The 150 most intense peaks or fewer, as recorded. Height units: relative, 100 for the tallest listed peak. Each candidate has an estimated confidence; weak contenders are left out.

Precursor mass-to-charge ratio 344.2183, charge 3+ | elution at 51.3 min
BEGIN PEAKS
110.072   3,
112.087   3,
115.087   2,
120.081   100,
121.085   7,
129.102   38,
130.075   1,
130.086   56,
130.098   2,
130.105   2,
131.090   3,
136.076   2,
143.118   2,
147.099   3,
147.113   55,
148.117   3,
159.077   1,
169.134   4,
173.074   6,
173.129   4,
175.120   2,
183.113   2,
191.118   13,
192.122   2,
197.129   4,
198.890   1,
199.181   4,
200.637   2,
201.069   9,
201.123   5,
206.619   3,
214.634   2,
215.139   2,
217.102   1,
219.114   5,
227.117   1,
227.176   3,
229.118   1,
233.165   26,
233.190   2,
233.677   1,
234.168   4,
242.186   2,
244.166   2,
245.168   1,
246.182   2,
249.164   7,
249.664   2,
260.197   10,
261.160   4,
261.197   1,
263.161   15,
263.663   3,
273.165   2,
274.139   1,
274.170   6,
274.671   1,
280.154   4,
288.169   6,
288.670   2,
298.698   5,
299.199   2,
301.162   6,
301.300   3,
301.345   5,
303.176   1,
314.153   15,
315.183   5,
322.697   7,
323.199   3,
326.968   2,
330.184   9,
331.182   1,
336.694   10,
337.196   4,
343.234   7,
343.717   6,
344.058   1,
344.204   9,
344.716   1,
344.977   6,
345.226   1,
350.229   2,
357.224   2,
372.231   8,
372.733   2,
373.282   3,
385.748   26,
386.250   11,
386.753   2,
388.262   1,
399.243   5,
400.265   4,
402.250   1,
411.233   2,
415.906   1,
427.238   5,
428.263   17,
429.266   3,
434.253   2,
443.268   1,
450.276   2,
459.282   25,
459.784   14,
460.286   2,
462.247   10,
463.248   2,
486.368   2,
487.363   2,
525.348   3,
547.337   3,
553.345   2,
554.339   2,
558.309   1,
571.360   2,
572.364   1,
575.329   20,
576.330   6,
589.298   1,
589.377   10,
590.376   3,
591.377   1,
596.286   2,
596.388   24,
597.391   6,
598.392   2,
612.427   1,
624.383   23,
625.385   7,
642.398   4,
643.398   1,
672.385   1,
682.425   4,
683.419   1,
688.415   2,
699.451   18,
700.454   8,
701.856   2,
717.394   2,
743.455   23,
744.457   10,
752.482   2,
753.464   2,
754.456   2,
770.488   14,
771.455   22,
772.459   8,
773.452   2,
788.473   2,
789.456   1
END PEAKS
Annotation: 147.113 y1+, 246.182 y2+, 699.451 y6+, 350.229 y6++, 770.488 y7+, 385.748 y7++, 459.282 y8++, 261.160 b2+, 575.329 b5+, 288.169 b5++, 688.415 b6+, 129.102 y1-H2O+, 130.086 y1-NH3+, 682.425 y6-NH3+, 752.482 y7-H2O+, 753.464 y7-NH3+, 450.276 y8-H2O++, 558.309 b5-NH3+, 233.165 a2+, 547.337 a5+, 159.077 internal-AS, 169.134 internal-PV-CO, 191.118 internal-FA-CO, 197.129 internal-PV, 219.114 internal-FA, 357.224 internal-SRL, 428.263 internal-ASRL, 462.247 internal-FASR, 112.087 R-NH3 immonium, 120.081 F immonium, 121.085 F immonium 13C, 131.090 y1-NH3+ 13C, 148.117 y1+ 13C, 192.122 internal-FA-CO 13C, 234.168 a2+ 13C, 288.670 b5++ 13C, 386.250 y7++ 13C, 386.753 y7++ 13C2, 429.266 internal-ASRL 13C, 459.784 y8++ 13C, 460.286 y8++ 13C2, 463.248 internal-FASR 13C, 576.330 b5+ 13C, 700.454 y6+ 13C
Top candidate: LFASRLPVK
ID confidence: firm, 99%
Modified residues: none
Molecular formula: C49H83N13O11
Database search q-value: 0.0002
Stretches of unproven order: S4-R5

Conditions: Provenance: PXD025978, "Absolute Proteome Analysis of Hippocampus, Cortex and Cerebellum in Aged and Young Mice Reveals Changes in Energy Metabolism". Source species: Mus musculus. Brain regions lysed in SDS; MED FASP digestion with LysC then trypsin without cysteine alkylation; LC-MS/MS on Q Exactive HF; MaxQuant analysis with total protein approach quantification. Sample conditions: strain: C57BL/10J; extract: SDS lysate, MED FASP LysC and trypsin digest. Cleaved with trypsin. Which instrument and fragmentation? Q Exactive HF and HCD.